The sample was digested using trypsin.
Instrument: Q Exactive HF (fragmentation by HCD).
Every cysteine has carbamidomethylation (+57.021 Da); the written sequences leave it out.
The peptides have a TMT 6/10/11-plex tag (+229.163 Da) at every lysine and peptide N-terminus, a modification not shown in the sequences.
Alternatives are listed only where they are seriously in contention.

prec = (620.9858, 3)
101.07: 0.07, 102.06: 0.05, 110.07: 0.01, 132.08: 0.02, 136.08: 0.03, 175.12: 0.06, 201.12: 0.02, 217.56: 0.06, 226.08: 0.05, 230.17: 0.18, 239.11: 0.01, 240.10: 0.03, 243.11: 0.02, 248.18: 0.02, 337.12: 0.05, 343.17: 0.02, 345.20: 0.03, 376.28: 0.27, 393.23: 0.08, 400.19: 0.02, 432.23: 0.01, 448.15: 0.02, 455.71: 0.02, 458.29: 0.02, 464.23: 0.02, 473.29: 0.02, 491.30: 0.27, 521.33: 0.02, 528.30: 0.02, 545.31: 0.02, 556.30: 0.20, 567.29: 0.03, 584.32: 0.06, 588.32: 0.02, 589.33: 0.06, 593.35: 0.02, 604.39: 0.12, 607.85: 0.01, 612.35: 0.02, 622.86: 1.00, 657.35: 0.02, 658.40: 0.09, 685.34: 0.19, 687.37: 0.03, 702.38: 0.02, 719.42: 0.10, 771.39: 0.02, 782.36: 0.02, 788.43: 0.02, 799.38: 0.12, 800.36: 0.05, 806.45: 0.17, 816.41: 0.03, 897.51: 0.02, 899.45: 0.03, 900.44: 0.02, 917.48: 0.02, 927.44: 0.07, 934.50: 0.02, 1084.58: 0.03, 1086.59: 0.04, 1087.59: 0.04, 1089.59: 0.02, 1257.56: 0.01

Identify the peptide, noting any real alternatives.
- YYENQQSDLDK, probability 99%

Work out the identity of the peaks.
y2 491.30
y1 376.28
b2 556.30
b3 685.34
tag ion 230.17
y5 806.45
y3 604.39
b4 799.38
y4 719.42
b1 393.23
immonium Q 101.07
b5 927.44
immonium E 102.06
a5 899.45
immonium Y 136.08
y6 934.50
internal-NQ 243.11
a4 771.39
a2 528.30
a3 657.35
y5-H2O 788.43
b4-NH3 782.36
y6-NH3 917.48
y2-H2O 473.29
b8 1257.56

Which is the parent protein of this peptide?
Malic enzyme (Me3, A0A0G2K4C6), residues 96 to 106 (shared; other genes: 1).